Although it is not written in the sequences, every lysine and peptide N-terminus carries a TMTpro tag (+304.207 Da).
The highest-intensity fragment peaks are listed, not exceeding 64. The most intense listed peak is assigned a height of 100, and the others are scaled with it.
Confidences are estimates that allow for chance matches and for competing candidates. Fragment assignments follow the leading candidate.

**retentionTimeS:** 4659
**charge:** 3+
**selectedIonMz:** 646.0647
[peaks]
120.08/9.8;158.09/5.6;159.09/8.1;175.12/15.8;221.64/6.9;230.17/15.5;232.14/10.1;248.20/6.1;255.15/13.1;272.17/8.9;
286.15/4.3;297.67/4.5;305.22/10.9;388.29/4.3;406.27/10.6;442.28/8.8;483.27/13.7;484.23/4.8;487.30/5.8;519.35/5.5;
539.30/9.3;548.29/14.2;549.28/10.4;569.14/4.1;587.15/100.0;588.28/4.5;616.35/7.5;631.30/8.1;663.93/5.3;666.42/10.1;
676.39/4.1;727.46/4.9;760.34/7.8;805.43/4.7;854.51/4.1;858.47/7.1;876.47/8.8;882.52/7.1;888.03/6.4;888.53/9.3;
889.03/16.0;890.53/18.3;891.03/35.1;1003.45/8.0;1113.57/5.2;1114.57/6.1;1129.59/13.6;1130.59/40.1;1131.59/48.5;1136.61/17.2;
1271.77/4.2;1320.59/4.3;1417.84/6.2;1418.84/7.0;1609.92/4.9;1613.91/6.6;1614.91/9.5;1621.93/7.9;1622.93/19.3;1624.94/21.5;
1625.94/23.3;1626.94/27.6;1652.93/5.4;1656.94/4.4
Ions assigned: 175.12 is y1 +R, 272.17 is y2 +P, 483.27 is y4 +PN, 1417.84 is y9, 406.27 is b1 +T, 519.35 is b2 +I, 666.42 is b3 +F, 727.46 is b7++, 158.09 is y1-NH3, 255.15 is y2-NH3, 120.08 is immonium F, 305.22 is intact tag, 1418.84 is y9 iso1
Rank 1: TIFLNKQPNPR 90%
Mods: only the fixed ones; Precursor error: +8.9 ppm; Explained intensity: 16%; Backbone bonds with an ion: 6 of 10; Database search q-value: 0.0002; Organism: Mus musculus; Order taken from the database: L4-Q7, P8-N9
Probably co-isolated: ELEEALGAR (2+), giving 487.30 is y5, 616.35 is y6, 676.39 is b3, 805.43 is b4, 858.47 is y8, 876.47 is b5

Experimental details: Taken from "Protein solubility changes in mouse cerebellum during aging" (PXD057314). Sample species: Mus musculus. The peptides result from digestion with trypsin. Run on Orbitrap Exploris 480, fragmented with HCD.